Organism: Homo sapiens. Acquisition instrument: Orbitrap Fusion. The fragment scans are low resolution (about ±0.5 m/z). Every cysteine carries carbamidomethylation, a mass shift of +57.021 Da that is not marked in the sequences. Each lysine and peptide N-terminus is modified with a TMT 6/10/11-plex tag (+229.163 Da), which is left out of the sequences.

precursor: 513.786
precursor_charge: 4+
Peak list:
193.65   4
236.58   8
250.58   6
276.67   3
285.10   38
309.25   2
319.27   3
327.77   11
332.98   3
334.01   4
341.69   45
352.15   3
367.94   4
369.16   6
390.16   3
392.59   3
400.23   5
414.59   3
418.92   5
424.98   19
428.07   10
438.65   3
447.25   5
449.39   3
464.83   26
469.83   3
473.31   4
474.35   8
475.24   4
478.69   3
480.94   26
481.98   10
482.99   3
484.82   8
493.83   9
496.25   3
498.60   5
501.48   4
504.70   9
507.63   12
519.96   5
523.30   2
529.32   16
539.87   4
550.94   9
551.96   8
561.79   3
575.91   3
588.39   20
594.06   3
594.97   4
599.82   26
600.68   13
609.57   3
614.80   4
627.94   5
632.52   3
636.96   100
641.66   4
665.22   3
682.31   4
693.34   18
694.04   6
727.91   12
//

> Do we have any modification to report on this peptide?
Yes. Present: phosphorylation on S3.

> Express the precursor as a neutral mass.
By the relation M = (m/z − 1.00728) × 4, M is 2051.115 Da.

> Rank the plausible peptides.
RNS[+79.9663]LPPSHQKPPR
Match probability: 0.99

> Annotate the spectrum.
636.96 y9++ | 341.69 b4-H3PO4++ | 285.10 b3-H3PO4++ | 599.82 b8++ | 588.39 y8++ | 424.98 y9+++ | 693.34 y10++ | 727.91 y11-H3PO4++ | 428.07 y5++ | 550.94 b8-H3PO4++ | 369.16 y3 | 614.80 b9-H3PO4++

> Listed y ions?
y3, y5, y8, y9 and y10.

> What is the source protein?
Acetyl-CoA carboxylase 2 (ACACB, O00763), residues 89 to 101.

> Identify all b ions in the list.
b8.

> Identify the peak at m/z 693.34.
m/z 693.34 is assigned as y10++, that is, the last 10 residues (LPPSHQKPPR), charge 2+.